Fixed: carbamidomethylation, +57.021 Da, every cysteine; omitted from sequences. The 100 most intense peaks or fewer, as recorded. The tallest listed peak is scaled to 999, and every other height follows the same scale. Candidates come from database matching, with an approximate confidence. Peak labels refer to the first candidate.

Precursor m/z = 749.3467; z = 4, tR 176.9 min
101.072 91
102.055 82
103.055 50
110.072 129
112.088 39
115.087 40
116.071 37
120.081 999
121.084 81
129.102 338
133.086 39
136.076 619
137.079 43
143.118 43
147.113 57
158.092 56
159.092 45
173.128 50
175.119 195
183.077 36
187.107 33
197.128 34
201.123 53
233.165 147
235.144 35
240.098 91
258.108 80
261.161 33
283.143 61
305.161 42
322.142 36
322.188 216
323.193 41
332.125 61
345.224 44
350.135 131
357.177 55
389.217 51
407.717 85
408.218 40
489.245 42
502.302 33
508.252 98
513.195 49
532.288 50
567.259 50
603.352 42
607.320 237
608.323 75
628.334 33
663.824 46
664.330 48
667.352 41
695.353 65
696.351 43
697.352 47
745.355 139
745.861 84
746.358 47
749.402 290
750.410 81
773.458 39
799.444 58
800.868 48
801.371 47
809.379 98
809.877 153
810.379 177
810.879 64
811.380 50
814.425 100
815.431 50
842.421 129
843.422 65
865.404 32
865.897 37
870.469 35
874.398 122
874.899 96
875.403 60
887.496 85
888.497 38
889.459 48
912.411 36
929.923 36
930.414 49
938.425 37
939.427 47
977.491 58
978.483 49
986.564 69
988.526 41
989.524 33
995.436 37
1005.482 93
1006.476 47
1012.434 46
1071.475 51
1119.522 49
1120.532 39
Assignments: imm. Q = 101.07, imm. E = 102.06, imm. R-NH3 = 112.09, imm. F = 120.08, imm. F iso1 = 121.08, imm. Y = 136.08, imm. Y iso1 = 137.08, y1-NH3 = 158.09, y1 = 175.12, a2 = 233.17, QE-H2O internal = 240.10, QE internal = 258.11, b2 = 261.16, y2-NH3 = 305.16, y2 = 322.19, y2 iso1 = 323.19, FDS-H2O internal = 332.13, FDS internal = 350.14, y4 = 508.25, b4 = 532.29, y5 = 607.32, y5 iso1 = 608.32, y11^2 = 663.82, y11^2 iso1 = 664.33, a5 = 667.35, b5 = 695.35, b5 iso1 = 696.35, y12^2 = 745.36, y12^2 iso1 = 745.86, y12^2 iso2 = 746.36, y13-H2O^2 = 800.87, y13-H2O^2 iso1 = 801.37, y7 = 809.38, y13^2 = 809.88, y13^2 iso1 = 810.38, y13^2 iso2 = 810.88, y13^2 iso3 = 811.38, a6 = 814.43, a6 iso1 = 815.43, b6 = 842.42, b6 iso1 = 843.42, y14-H2O^2 = 865.40, y14^2 = 874.40, y14^2 iso1 = 874.90, y14^2 iso2 = 875.40, y15-NH3^2 = 929.92, y15^2 = 938.43, a7 = 977.49, b7 = 1005.48, y9 = 1071.48, b8 = 1119.52, b8 iso1 = 1120.53
Leading candidate: FLDRYFYNQEEYVRFDSDVGEFR
Conf.: very strong
Modified residues: none
Cleavages seen: 16 of 22

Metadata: The sample was taken from Homo sapiens. Conditions of this sample: material: peripheral blood mononuclear cells; treatment: untreated control; extract: cytoplasmic proteins; method: LC-MS/MS, Q Exactive. Fragmentation type: HCD.